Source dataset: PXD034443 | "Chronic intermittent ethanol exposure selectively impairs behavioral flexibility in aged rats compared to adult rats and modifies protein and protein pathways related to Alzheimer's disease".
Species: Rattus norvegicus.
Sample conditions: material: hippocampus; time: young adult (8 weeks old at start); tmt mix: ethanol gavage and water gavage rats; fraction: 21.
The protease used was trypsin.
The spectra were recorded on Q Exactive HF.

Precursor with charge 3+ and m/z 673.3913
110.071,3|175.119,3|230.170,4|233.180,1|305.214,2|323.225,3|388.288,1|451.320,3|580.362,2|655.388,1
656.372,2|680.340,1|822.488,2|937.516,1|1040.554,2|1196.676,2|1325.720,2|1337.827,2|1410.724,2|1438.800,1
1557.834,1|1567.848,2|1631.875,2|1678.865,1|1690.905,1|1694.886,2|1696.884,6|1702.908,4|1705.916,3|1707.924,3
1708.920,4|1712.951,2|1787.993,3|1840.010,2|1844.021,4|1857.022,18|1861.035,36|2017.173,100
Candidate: [TMTpro]-SQEK[TMTpro]DELEK[TMTpro]
Confidence: fairly confident
Mods: a TMTpro tag on the N-terminus, a TMTpro tag on K4 and a TMTpro tag on K9; Chemical formula: C69[13C]21H151N15[15N]6O29; Monoisotopic mass: 2017.1513 Da; Neutral mass: 2017.152 Da; Order taken from the database: S1-K4
Matched peaks: 451.32 -> y1, 305.21 -> cleaved tag, 1196.68 -> b5, 1567.85 -> b8, 1325.72 -> b6, 822.49 -> y4, 580.36 -> y2, 937.52 -> y5, 1438.80 -> b7